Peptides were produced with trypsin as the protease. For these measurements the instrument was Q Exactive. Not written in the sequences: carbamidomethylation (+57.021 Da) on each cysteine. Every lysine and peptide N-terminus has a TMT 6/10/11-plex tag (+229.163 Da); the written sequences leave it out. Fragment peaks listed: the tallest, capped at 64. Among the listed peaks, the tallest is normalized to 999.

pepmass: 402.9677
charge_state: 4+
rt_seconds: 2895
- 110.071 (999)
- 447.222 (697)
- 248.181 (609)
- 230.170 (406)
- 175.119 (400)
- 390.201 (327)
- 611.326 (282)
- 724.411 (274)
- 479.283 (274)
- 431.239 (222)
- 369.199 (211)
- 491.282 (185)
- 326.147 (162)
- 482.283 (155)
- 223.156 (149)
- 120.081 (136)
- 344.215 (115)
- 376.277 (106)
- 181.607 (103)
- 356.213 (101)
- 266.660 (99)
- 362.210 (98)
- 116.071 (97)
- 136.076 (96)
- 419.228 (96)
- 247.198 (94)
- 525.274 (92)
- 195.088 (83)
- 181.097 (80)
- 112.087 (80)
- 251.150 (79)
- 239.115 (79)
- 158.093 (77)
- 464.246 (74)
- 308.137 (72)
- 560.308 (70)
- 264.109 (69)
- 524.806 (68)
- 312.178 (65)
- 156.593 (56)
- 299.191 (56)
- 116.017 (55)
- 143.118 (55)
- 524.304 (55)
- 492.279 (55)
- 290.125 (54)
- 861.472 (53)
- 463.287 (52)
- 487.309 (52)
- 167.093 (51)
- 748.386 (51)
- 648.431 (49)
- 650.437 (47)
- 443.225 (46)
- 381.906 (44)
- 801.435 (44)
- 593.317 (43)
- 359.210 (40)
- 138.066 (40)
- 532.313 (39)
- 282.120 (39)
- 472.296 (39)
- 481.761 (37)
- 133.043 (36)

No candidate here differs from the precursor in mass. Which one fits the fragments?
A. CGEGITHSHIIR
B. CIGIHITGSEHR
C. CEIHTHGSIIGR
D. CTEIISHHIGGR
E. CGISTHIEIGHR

(E)

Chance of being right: 99%
Peak annotations:
- y_1, 175.119
- y_2, 312.178
- y_2²⁺, 156.593
- y_3, 369.199
- y_4, 482.283
- y_5, 611.326
- y_6, 724.411
- y_7, 861.472
- y_7²⁺, 431.239
- y_8²⁺, 481.761
- y_9²⁺, 525.274
- b_1, 390.201
- b_2, 447.222
- b_3, 560.308
- b_5, 748.386
- b_6²⁺, 443.225
- y_1-NH3, 158.093
- y_5-H2O, 593.317
- a_1, 362.210
- a_2, 419.228
- a_3, 532.313
- int GH-CO, 167.093
- int GH, 195.088
- int HI-CO, 223.156
- int TH, 239.115
- int HI, 251.150
- int STH-H2O, 308.137
- int STH, 326.147
- immonium H, 110.071
- immonium R-NH3, 112.087
- immonium C(cam), 133.043
- whole tag, 230.170